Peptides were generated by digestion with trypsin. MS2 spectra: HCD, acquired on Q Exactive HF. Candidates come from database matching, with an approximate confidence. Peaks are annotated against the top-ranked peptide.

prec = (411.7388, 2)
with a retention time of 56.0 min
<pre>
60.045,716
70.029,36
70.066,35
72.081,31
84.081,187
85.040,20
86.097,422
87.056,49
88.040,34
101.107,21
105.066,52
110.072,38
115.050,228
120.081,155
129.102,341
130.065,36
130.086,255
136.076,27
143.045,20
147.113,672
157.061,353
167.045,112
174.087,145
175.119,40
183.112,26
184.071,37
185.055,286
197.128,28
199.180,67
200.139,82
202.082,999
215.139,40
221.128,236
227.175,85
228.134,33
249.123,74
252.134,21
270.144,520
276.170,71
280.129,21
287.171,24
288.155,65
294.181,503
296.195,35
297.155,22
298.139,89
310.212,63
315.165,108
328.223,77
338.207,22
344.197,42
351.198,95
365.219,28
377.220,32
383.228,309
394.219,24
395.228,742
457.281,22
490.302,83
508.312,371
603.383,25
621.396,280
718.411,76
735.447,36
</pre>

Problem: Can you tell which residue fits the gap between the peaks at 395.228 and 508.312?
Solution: Taking the difference yields 113.084, in agreement with leucine or isoleucine (L/I), residue mass 113.084.

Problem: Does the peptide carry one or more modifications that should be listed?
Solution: Negative.

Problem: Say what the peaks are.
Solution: 147.11 [y1 +K], 294.18 [y2 +F], 395.23 [y3 +T], 508.31 [y4 +L], 621.40 [y5 +L], 202.08 [b2 +SN], 315.17 [b3 +L], 129.10 [y1-H2O], 130.09 [y1-NH3], 276.17 [y2-H2O], 377.22 [y3-H2O], 490.30 [y4-H2O], 603.38 [y5-H2O], 718.41 [y6-NH3], 184.07 [b2-H2O], 185.06 [b2-NH3], 297.16 [b3-H2O], 298.14 [b3-NH3], 60.05 [a1], 174.09 [a2], 287.17 [a3], 197.13 [int LT-H2O], 199.18 [int LL-CO], 200.14 [int NL-CO], 215.14 [int LT], 221.13 [int TF-CO], 227.18 [int LL], 228.13 [int NL], 249.12 [int TF], 310.21 [int LLT-H2O], 328.22 [int LLT], 84.08 [Imm-K-NH3], 86.10 [Imm-L/I], 87.06 [Imm-N], 101.11 [Imm-K], 120.08 [Imm-F]

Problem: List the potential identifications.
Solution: SNLLTFK
Match confidence: 99%

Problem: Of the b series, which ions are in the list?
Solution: b2 and b3.